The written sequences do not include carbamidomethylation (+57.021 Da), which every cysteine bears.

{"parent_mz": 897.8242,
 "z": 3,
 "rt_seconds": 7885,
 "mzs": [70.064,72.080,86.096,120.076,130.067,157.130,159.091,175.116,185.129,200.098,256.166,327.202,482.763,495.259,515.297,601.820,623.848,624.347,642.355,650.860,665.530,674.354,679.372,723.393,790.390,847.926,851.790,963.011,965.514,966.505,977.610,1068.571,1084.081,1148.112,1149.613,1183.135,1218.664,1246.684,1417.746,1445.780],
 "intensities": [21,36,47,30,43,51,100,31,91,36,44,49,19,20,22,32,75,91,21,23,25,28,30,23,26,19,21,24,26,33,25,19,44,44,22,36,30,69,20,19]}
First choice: ALAAAGAEILVGTWVPALNIFESSLR plus a sodium ion in place of a proton (+21.982 Da), site not determined
Confidence: 0.40
Observed mass: 2690.451 Da
Assigned peaks: immonium P (70.064), immonium V (72.080), immonium L/I (86.096), immonium W (159.091), y1 (175.116), b2 (185.129), b3 (256.166), b4 (327.202), y11++ (623.848), y11++ M+1 (624.347), y8 (965.514), y10 (1149.613), y22++ (1183.135), y23++ (1218.664), y11 (1246.684), b15 (1445.780)

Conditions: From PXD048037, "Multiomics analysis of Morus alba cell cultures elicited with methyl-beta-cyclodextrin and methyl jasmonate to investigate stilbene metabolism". Taxon: Morus alba. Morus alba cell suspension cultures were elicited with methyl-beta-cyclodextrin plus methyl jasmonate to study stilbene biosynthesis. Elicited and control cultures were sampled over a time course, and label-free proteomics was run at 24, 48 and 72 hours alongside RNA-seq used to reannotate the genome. Sample conditions: material: suspension culture cells; extract: total protein, phenol extraction, tryptic digest; treatment: control (unelicited); time: 72 h. Proteins were proteolysed with trypsin. For these measurements the instrument was 6550 iFunnel Q-TOF LC/MS and fragmentation was done by CID.